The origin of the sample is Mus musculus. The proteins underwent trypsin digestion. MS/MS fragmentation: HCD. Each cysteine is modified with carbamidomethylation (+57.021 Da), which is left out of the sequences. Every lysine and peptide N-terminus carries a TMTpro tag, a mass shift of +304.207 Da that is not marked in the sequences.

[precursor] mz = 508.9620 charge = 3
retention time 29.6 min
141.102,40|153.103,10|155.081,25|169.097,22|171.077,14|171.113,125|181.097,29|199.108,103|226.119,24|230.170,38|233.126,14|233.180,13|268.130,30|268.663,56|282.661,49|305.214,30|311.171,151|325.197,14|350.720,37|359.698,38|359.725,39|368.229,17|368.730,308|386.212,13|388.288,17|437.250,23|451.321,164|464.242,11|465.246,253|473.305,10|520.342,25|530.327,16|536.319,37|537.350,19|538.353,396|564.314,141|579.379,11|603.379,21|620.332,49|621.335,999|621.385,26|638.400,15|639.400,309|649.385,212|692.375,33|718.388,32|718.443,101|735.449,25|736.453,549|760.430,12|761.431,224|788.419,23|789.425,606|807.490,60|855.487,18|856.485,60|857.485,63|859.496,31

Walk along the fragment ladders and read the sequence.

Neutral mass 1523.864 Da (precursor m/z 508.9620, 3+).

The y series is read from the C-terminus and starts from water plus a proton (19.018):
y1 451.321: +432.303 = K(+304.21)
y2 538.353: +87.032 = S
y3 639.400: +101.047 = T
y4 736.453: +97.053 = P
y5 807.490: +71.037 = A
From the final y ion to the whole peptide (MH+): 717.38 = an unread stretch

b series, read from the N-terminus, beginning at a proton (1.007):
b1 465.246: +464.239 = C(+57.02) with the terminal +304.21
b2 564.314: +99.068 = V
b3 621.335: +57.021 = G
b4 718.388: +97.053 = P
b5 789.425: +71.037 = A

CVGPAPTSK matches; calculated mass 1523.863 Da.

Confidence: 99%
What each peak is:
451.32	y1
538.35	y2
639.40	y3
736.45	y4
368.73	y4²⁺
807.49	y5
465.25	b1
564.31	b2
621.34	b3
718.39	b4
789.43	b5
520.34	y2-H2O
621.39	y3-H2O
718.44	y4-H2O
359.73	y4-H2O²⁺
437.25	a1
536.32	a2
761.43	a5
141.10	int(PA-CO)
155.08	int(GP)
169.10	int(PA)
171.11	int(PT-CO)
181.10	int(PT-H2O)
199.11	int(PT)
226.12	int(GPA)
305.21	tag ion